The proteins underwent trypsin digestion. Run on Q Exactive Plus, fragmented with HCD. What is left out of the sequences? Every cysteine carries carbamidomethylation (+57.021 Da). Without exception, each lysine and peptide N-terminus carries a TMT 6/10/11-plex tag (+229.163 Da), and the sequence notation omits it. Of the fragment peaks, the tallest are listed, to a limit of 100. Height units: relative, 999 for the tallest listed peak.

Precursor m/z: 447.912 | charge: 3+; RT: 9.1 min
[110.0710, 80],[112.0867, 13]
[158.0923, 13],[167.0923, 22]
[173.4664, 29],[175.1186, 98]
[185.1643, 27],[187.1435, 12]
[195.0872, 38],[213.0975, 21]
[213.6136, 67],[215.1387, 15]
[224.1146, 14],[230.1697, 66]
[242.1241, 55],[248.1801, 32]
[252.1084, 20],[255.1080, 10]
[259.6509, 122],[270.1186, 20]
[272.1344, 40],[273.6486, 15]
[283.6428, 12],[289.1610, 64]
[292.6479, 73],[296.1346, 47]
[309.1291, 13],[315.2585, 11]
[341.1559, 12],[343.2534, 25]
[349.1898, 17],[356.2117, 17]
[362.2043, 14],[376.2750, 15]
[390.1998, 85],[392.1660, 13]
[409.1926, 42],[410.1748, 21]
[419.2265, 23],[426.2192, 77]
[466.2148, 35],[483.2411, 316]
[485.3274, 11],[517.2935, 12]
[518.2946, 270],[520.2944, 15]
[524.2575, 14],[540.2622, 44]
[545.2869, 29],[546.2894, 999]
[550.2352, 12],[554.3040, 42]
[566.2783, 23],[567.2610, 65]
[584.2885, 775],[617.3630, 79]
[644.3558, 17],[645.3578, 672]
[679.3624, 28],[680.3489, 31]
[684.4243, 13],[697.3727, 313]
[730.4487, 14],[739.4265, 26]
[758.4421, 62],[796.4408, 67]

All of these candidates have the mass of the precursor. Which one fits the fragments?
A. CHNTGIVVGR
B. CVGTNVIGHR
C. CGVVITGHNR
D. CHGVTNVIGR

C, sequence CGVVITGHNR.

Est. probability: 99%
Peak assignments: 110.07 -> immonium H, 112.09 -> immonium R-NH3, 158.09 -> y1-NH3, 167.09 -> internal GH-CO, 175.12 -> y1, 187.14 -> internal IT-CO, 195.09 -> internal GH, 213.61 -> y3²⁺, 215.14 -> internal IT, 224.11 -> internal HN-CO, 230.17 -> whole tag, 242.12 -> y4²⁺, 252.11 -> internal HN, 272.13 -> y2-NH3, 283.64 -> y5-H2O²⁺, 289.16 -> y2, 292.65 -> y5²⁺, 296.13 -> internal TGH, 309.13 -> internal GHN, 349.19 -> y6²⁺, 362.20 -> a1, 390.20 -> b1, 409.19 -> y3-NH3, 410.17 -> internal TGHN, 419.23 -> a2, 426.22 -> y3, 466.21 -> y4-NH3, 483.24 -> y4, 518.29 -> a3, 546.29 -> b3, 566.28 -> y5-H2O, 567.26 -> y5-NH3, 584.29 -> y5, 617.36 -> a4, 645.36 -> b4, 679.36 -> y6-H2O, 680.35 -> y6-NH3, 697.37 -> y6, 730.45 -> a5, 758.44 -> b5, 796.44 -> y7